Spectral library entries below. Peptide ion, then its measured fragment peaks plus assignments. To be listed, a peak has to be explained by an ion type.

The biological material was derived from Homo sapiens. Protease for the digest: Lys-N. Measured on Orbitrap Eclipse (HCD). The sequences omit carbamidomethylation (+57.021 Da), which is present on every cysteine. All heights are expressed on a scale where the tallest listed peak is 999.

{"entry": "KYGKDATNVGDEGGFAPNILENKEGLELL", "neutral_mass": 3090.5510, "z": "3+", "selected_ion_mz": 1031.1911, "peak_list": [[120.080,311,"imm. F"],[212.103,506,"int(PN)"],[215.140,145,"int(LE-CO)"],[243.134,123,"int(LE)"],[245.184,336,"y2"],[325.186,380,"int(PNI)"],[438.271,135,"int(PNIL)"],[567.311,142,"int(PNILE)"],[575.281,170,"b11^2"],[696.814,268,"b14^2"],[741.419,275,"y13^2"],[764.391,167,"b7"],[770.355,288,"b15^2"],[770.858,318,"b15^2+i"],[796.866,133,"b16-H2O^2"],[797.371,145,"b16-NH3^2"],[801.471,179,"y7"],[805.877,525,"b16^2"],[878.433,217,"b8"],[911.436,250,"b18^2"],[915.513,370,"y8"],[967.971,221,"b19^2"],[968.472,315,"b19^2+i"],[977.512,346,"b9"],[1026.558,354,"y9-H2O"],[1027.541,194,"y9-NH3"],[1034.523,135,"b10"],[1044.556,510,"y9"],[1149.562,203,"b11"],[1157.636,627,"y10"],[1270.726,148,"y11"],[1278.601,171,"b12"],[1392.641,199,"b14"],[1464.798,209,"y13-NH3"],[1481.818,999,"y13"],[1539.708,284,"b15"],[1552.850,197,"y14"],[1610.743,990,"b16"]]}
Confidence: high, 99%

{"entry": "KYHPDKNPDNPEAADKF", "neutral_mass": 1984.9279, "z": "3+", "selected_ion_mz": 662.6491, "peak_list": [[120.080,324,"imm. F"],[166.086,247,"y1"],[227.104,223,"int(PE)"],[244.129,459,"int(DK)"],[274.154,182,"b2-H2O"],[292.165,185,"b2"],[294.183,373,"y2"],[341.181,196,"int(PDK)"],[389.192,312,"y7^2"],[411.213,574,"b3-H2O"],[412.202,212,"b3-NH3"],[429.226,783,"b3"],[442.224,217,"b7^2"],[455.224,286,"int(PDKN)"],[484.206,351,"int(PEAAD)"],[548.265,627,"b9^2"],[551.279,300,"y5"],[605.293,215,"b10^2"],[641.309,191,"b5"],[656.976,517,"prec-NH3^3"],[667.301,202,"int(PDKNPD)"],[680.323,271,"y6"],[718.326,285,"b12^2"],[777.373,999,"y7"],[779.367,602,"y14^2"],[789.381,240,"b14^2"],[839.368,198,"y15-NH3^2"],[846.878,232,"b15^2"],[866.402,196,"b7-NH3"],[883.440,320,"b7"],[891.422,332,"y8"],[920.424,210,"y16-H2O^2"],[929.414,185,"y16^2"],[1095.523,280,"b9"],[1103.496,256,"y10"],[1104.507,308,"y10+i"],[1209.568,289,"b10"]]}
Confidence: high, 99%

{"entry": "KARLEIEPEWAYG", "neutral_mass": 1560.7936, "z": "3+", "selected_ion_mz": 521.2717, "peak_list": [[136.076,999,"imm. Y"],[159.091,416,"imm. W"],[199.107,60,"int(EP-CO)"],[227.102,130,"int(EP)"],[239.103,276,"y2"],[413.181,85,"int(PEW)"],[469.273,76,"b8^2"],[533.797,236,"b9^2"],[626.831,79,"b10^2"],[662.354,193,"b11^2"],[711.448,50,"b6"],[840.497,241,"b7"],[1066.594,243,"b9"]]}
Confidence: high, 99%